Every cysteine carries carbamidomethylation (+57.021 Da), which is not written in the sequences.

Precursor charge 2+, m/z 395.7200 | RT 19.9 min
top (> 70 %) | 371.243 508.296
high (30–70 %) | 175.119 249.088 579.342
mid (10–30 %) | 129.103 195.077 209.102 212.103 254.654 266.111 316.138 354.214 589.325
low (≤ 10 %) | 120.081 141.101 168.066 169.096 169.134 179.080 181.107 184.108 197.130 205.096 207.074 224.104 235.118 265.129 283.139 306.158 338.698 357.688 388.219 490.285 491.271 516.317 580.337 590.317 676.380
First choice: NPAHPVR
Confidence: secure
Not ruled out: none found
PTMs: none; Molecular formula: C34H55N13O9; Calculated mass: 789.4246 Da; Error: +1.1 ppm; Share of listed intensity explained: 71%; Bonds covered: 5 of 6; Stretches of unproven order: P5-V6
Peak labels: y1 = 175.119 | y3 = 371.243 | y4 = 508.296 | y4^2+ = 254.654 | y5 = 579.342 | y6 = 676.380 | y6^2+ = 338.698 | b2 = 212.103 | b3 = 283.139 | y3-NH3 = 354.214 | y4-H2O = 490.285 | y4-NH3 = 491.271 | b2-NH3 = 195.077 | b3-H2O = 265.129 | b3-NH3 = 266.111 | a2 = 184.108 | internal PA-CO = 141.101 | internal PA = 169.096 | internal PV-CO = 169.134 | internal AH-CO = 181.107 | internal PV = 197.130 | internal AH = 209.102 | internal HP = 235.118 | internal PAH = 306.158

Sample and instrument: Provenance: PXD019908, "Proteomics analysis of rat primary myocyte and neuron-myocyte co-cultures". Taxon: Rattus norvegicus. Sample conditions: material: neonatal cardiomyocyte and sympathetic neuron co-culture cells; treatment: co-culture with sympathetic stellate neurons. Enzymatic digestion was performed using trypsin. The spectra were recorded on Q Exactive.